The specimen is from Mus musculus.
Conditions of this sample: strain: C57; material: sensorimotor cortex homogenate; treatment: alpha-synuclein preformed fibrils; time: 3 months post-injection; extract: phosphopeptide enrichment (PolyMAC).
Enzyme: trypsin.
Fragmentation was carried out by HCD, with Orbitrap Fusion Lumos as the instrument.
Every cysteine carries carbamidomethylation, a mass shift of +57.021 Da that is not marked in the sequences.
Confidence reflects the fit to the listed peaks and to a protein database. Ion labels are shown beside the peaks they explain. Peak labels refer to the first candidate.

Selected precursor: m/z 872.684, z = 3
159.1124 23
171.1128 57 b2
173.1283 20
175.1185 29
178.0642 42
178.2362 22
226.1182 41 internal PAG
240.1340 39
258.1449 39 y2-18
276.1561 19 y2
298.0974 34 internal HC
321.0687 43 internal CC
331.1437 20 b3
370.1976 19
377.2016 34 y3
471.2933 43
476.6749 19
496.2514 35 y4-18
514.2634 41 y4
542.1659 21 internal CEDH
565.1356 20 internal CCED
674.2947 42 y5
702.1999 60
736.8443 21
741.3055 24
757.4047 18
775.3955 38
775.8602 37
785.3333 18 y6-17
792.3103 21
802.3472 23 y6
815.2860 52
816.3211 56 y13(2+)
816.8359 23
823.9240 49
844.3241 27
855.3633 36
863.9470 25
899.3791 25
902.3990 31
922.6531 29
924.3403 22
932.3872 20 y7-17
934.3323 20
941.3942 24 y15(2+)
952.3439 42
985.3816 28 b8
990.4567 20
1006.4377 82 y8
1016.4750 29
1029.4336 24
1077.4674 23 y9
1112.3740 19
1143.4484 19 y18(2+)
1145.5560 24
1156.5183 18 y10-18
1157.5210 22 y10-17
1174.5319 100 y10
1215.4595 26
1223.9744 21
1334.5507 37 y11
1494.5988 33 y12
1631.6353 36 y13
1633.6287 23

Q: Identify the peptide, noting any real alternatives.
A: AVCCEDHIHCCPAGFQCHTEK
Assignment confidence: 99%
Other candidates: none close

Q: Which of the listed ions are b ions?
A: b2, b3 and b8.